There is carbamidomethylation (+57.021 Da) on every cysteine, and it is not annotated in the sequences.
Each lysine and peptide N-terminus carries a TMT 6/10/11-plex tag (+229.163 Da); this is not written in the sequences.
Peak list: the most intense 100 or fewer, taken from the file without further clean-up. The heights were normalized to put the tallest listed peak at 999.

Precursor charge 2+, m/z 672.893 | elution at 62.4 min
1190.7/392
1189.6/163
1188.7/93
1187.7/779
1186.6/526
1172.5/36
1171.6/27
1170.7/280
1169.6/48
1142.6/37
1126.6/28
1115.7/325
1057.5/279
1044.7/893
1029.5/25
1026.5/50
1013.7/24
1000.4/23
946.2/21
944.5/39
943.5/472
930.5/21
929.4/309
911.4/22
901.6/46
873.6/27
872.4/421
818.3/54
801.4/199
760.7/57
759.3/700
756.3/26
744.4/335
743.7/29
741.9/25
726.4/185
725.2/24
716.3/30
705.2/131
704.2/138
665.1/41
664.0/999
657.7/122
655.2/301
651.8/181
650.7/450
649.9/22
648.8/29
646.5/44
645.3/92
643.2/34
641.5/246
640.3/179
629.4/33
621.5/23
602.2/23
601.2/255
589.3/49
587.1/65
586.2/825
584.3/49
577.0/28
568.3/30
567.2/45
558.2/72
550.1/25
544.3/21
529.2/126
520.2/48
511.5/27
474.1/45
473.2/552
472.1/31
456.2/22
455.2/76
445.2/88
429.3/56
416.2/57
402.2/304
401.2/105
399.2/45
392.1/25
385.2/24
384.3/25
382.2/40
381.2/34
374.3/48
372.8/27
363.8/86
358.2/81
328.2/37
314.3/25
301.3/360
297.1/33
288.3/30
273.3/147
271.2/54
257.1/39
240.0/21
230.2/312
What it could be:
* ATALSAGQQLR | 99%
Mods: only the fixed ones
Calculated monoisotopic mass: 1343.7724 Da
Explained intensity: 57%
Bond coverage: 9 of 10
Order taken from the database: S5-A6
Peak annotations:
* 288.3 = y2
* 416.2 = y3
* 544.3 = y4
* 601.2 = y5
* 759.3 = y7
* 872.4 = y8
* 943.5 = y9
* 1044.7 = y10
* 402.2 = b2
* 473.2 = b3
* 586.2 = b4
* 744.4 = b6
* 801.4 = b7
* 929.4 = b8
* 1057.5 = b9
* 1170.7 = b10
* 271.2 = y2-NH3
* 399.2 = y3-NH3
* 584.3 = y5-NH3
* 1026.5 = y10-H2O
* 384.3 = b2-H2O
* 455.2 = b3-H2O
* 726.4 = b6-H2O
* 911.4 = b8-H2O
* 273.3 = a1
* 374.3 = a2
* 445.2 = a3
* 1029.5 = a9
* 1142.6 = a10
* 301.3 = y5^2 or b1
* 664.0 = prec-H2O^2
* 456.2 = b3-H2O+i
* 474.1 = b3+i
* 587.1 = b4+i
* 602.2 = y5+i
* 873.6 = y8+i
* 930.5 = b8+i
* 944.5 = y9+i
* 1171.6 = b10+i

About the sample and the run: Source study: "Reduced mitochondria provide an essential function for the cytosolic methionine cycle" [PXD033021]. Species: Paratrimastix pyriformis. Sample conditions: material: cells; tmt channels: differential centrifugation subcellular fractions (LOPIT). The sample was digested using trypsin. Acquired on Orbitrap Fusion with CID. Fragments were measured at unit resolution, so match them within 0.5 m/z.